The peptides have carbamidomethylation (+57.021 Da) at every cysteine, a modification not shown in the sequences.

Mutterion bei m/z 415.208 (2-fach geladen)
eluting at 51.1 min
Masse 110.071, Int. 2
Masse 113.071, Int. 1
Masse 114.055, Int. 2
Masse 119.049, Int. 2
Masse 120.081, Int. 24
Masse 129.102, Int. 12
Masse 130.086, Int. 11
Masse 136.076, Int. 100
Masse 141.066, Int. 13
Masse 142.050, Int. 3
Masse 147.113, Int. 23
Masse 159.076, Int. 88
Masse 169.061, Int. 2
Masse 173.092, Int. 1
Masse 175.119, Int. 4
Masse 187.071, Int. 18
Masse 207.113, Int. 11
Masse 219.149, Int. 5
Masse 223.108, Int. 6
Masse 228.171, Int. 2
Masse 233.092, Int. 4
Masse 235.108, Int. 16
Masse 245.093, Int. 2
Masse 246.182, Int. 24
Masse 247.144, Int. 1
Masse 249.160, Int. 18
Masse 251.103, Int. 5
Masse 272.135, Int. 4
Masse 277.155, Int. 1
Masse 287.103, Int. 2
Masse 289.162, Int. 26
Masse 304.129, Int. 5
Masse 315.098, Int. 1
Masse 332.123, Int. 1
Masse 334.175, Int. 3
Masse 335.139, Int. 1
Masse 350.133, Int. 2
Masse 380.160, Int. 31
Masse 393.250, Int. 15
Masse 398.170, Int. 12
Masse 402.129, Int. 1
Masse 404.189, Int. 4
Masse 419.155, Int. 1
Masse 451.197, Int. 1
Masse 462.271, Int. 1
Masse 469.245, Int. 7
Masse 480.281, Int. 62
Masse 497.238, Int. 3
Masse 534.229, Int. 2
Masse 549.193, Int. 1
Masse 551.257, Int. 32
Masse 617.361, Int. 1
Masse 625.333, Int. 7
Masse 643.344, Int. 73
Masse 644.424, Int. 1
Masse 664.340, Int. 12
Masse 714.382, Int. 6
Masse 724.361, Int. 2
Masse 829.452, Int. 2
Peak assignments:
147.113,y1 +K
246.182,y2 +V
393.250,y3 +F
480.281,y4 +S
643.344,y5 +Y
714.382,y6 +A
187.071,b2 +DA
350.133,b3 +Y
129.102,y1-H2O
130.086,y1-NH3
228.171,y2-H2O
462.271,y4-H2O
625.333,y5-H2O
169.061,b2-H2O
332.123,b3-H2O
419.155,b4-H2O
159.076,a2
207.113,AY-CO internal
219.149,FV-CO internal
223.108,YS-CO internal
233.092,YS-H2O internal
235.108,AY internal
247.144,FV internal
251.103,YS internal
334.175,SFV internal
380.160,YSF-H2O internal
398.170,YSF internal
497.238,YSFV internal
120.081,immonium F
136.076,immonium Y
Best candidate: DAYSFVK (99%)
Chemical formula: C39H56N8O12; Monoisotopic mass: 828.4018 Da; Matched intensity: 79%; Cleavages seen: 6 of 6; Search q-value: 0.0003; Observed mass: 828.401 Da

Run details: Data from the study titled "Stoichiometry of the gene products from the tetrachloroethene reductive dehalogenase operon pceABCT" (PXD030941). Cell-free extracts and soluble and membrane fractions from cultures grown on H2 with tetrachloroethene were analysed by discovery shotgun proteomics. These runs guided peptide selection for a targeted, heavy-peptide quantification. Cleavage enzyme: trypsin. The instrument used was Orbitrap Exploris 480.